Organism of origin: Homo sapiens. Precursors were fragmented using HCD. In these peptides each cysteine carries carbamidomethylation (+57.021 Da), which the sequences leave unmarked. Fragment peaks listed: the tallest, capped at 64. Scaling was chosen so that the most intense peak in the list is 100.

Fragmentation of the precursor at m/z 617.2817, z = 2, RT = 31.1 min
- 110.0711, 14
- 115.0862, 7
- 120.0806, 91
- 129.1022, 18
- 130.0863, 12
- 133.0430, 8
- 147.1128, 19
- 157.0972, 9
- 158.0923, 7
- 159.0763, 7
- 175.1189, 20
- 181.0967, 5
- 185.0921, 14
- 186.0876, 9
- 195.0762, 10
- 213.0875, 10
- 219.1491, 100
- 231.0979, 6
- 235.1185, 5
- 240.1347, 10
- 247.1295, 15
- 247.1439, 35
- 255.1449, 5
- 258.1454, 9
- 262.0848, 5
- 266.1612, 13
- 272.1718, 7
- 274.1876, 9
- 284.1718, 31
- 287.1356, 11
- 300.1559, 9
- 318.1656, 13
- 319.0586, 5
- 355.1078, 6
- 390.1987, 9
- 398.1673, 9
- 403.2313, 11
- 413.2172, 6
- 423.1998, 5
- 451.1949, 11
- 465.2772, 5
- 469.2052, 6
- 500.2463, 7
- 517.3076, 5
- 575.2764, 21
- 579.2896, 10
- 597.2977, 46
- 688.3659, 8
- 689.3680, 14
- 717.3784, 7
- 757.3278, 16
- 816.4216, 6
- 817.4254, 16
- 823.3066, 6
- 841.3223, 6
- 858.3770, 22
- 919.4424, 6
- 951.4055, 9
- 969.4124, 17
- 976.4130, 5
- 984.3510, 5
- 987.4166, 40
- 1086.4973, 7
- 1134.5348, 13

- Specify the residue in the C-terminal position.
  It is lysine (K).

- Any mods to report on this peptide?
  No, none to report.

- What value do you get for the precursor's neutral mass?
  The expression (m/z − 1.00728) × 2 evaluates to 1232.549 Da.

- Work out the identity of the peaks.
  147.1128 [y1 +K], 284.1718 [y2 +H], 413.2172 [y3 +E], 500.2463 [y4 +S], 597.2977 [y5 +P], 757.3278 [y6 +C], 858.3770 [y7 +T], 987.4166 [y8 +E], 1086.4973 [y9 +V], 247.1439 [b2 +FV], 129.1022 [y1-H2O], 130.0863 [y1-NH3], 266.1612 [y2-H2O], 579.2896 [y5-H2O], 969.4124 [y8-H2O], 219.1491 [a2], 157.0972 [int. PS-CO], 185.0921 [int. PS], 213.0875 [int. ET-H2O], 231.0979 [int. ET], 262.0848 [int. TC], 451.1949 [int. PSEH], 110.0711 [Imm-H], 120.0806 [Imm-F], 133.0430 [Imm-C(cam)]

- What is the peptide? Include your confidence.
  FVETCPSEHK
Chance of being right: 0.99

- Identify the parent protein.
  Microtubule-associated protein 2 (MAP2, P11137), residues 1269 to 1278.